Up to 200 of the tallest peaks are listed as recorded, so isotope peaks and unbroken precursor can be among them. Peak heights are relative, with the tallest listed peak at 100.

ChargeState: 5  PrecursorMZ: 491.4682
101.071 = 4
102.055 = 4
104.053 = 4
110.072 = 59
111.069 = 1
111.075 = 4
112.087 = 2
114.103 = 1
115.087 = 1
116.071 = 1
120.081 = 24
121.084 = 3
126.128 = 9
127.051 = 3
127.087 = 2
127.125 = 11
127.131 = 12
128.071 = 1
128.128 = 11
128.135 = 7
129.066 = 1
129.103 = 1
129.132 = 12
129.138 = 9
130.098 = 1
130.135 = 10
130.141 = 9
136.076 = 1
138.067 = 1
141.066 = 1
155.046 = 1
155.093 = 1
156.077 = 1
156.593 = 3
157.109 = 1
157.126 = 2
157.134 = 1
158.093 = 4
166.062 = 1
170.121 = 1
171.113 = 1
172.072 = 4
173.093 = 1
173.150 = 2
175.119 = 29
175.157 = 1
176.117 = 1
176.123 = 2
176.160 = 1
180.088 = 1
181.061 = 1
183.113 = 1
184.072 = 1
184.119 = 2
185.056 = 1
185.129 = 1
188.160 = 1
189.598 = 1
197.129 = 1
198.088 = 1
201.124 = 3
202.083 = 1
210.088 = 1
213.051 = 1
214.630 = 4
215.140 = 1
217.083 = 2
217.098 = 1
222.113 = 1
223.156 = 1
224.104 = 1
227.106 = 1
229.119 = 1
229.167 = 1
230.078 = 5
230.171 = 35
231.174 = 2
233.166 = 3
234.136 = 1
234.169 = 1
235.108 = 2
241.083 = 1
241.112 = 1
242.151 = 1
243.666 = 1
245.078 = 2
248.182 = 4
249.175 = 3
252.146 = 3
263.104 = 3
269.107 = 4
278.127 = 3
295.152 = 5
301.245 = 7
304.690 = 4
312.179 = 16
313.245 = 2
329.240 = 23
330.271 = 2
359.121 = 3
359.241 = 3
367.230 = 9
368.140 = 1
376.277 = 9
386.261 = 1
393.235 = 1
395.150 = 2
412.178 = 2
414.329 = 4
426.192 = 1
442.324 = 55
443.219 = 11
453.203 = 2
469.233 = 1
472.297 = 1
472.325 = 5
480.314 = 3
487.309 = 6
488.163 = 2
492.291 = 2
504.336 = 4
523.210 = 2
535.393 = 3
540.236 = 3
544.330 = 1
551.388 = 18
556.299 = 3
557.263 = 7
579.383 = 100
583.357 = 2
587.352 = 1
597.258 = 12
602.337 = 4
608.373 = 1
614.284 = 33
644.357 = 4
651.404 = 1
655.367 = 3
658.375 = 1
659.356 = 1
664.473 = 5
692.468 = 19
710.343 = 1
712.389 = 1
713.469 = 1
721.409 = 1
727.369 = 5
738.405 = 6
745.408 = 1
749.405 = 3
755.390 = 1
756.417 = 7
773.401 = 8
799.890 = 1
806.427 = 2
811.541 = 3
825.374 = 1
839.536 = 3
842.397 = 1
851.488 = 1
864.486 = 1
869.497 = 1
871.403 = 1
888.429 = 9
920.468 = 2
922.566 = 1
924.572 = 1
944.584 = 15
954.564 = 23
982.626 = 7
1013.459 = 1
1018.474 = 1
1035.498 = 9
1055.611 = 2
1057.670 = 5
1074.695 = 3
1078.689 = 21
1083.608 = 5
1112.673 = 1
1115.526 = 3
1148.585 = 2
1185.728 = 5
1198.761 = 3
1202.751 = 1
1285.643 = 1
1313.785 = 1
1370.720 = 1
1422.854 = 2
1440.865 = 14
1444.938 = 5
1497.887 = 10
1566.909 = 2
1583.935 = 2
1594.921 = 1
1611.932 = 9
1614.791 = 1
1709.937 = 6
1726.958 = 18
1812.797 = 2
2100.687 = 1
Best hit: [+229.1629]-VIHLFDEK[+229.1629]GNDLGNMHR (99%)
Modified residues: a TMT 6/10/11-plex tag on the N-terminus and a TMT 6/10/11-plex tag on K8 | Formula: C102[13C]8H175N29[15N]2O30S | Calculated mass: 2452.3051 Da | Mass error: -0.2 ppm | Intensity explained: 73% | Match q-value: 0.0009 | Protein: Translation initiation factor IF-3, mitochondrial (MTIF3, Q9H2K0) | Protein positions: 86-102 | Precursor neutral mass: 2452.305 Da
Peak identities:
b3	579.383
imm H	110.072
b2	442.324
cleaved tag	230.171
y5	614.284
y1	175.119
imm F	120.081
b1	329.240
b6	954.564
b4	692.468
b11	1726.958
a3	551.388
y2	312.179
b8	1440.865
y5-NH3	597.258
reporter	127.131
reporter	129.132
reporter	128.128
y3	443.219
reporter	127.125
reporter	130.135
b9	1497.887
reporter	126.128
reporter	129.138
reporter	130.141
b10	1611.932
y4	557.263
reporter	128.135
a1	301.245
b11-NH3	1709.937
int(EK[+229.1629])	487.309
y6	727.369
y2-NH3	295.152
a4	664.473
b7	1083.608
int(ND)	230.078
int(MH)	269.107
imm E	102.055
a2	414.329
y1-NH3	158.093
imm M	104.053
int(K[+229.1629]GND)	644.357
imm H M+1	111.075
int(GN)	172.072
int(DEK[+229.1629])	602.337
b5	839.536
y4-NH3	540.236
a5	811.541
int(FD)	263.104
imm F M+1	121.084
int(DL-CO)	201.124
int(FDEK[+229.1629])	749.405
y2(2+)	156.593
imm R-NH3	112.087
cleaved tag M+1	231.174
int(DE)	245.078
int(FD-CO)	235.108
b8-H2O	1422.854
a10	1583.935
a7	1055.611
y1 M+1	176.123
int(DE-CO)	217.083
y7	842.397
int(DEK[+229.1629]G)	659.356
int(EK[+229.1629]G)	544.330
y3-NH3	426.192
y1-H2O	157.109
y3(2+)	222.113
y12	1614.791
int(EK[+229.1629]GN)	658.375
y9	1013.459
y6-NH3	710.343
int(ND-CO)	202.083
int(DL)	229.119
y10	1370.720
int(LG)	171.113
int(MH-CO)	241.112
y7-NH3	825.374

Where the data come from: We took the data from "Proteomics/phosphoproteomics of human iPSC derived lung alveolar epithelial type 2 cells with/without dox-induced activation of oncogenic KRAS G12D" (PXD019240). Species of origin: Homo sapiens. Conditions of this sample: strain: iPSC line with NKX2-1 GFP and SFTPC tdTomato reporters; material: iPSC-derived alveolar epithelial type 2 cells; genotype: doxycycline-inducible KRAS G12D in AAVS1; extract: whole proteome; tmt mix: doxycycline vs vehicle. The digest was prepared with trypsin. The instrument used was Q Exactive HF-X. Where isotope peaks gave a fragment's charge, it was converted to its singly charged m/z.